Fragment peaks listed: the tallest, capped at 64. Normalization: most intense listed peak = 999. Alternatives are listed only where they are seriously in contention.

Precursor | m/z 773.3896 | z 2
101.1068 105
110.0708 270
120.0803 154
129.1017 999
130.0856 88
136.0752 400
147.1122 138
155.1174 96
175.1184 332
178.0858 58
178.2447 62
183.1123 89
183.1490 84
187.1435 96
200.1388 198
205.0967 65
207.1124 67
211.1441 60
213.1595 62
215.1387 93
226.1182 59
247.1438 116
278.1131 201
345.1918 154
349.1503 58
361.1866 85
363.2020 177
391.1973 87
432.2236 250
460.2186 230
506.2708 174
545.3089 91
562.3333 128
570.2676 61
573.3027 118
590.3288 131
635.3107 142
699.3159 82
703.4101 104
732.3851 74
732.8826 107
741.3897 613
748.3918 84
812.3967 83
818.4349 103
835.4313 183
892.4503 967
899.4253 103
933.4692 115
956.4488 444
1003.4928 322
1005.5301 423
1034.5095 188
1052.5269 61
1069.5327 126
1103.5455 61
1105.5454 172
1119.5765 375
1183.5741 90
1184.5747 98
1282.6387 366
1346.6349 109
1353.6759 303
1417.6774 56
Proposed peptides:
  KAYNLGSIETFM[Oxidation]R - very strong
Elemental formula: C68H108N18O21S
Calculated mass: 1544.7657 Da
Explained intensity: 62%
Bonds covered: 10 of 12
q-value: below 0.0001
Neutral mass: 1544.765 Da
Order not fixed by the main ion series: T10-M12
Identified fragments:
y8-CH4SO: 892.45
parent-CH4SO²⁺: 741.39
y8: 956.45
y9-CH4SO: 1005.53
Imm-Y: 136.08
y10-CH4SO: 1119.58
y11-CH4SO: 1282.64
y1: 175.12
y12-CH4SO: 1353.68
b4-NH3: 460.22
b2: 200.14
y7-CH4SO: 835.43
b3: 363.20
y4-CH4SO: 506.27
Imm-F: 120.08
b3-H2O: 345.19
y5-CH4SO: 635.31
b5: 590.33
a5: 562.33
y9: 1069.53
b5-NH3: 573.30
y11: 1346.63
a1: 101.11
y7: 899.43
y10+i: 1184.57
y10: 1183.57
b2-NH3: 183.11
internal YNL: 391.20
y6: 812.40
y5: 699.32
y4: 570.27
internal AYN: 349.15
y12: 1417.68

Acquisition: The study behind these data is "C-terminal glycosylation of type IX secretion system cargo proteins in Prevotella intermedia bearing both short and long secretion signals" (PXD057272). The sample is from Prevotella intermedia ATCC 25611 = DSM 20706. The sample: strain: ATCC 25611; medium: brain-heart infusion and tryptic soy broth with hemin, vitamin K and cysteine; time: 24 h growth. Digestion of the proteins employed trypsin. Acquired on Orbitrap Fusion Lumos.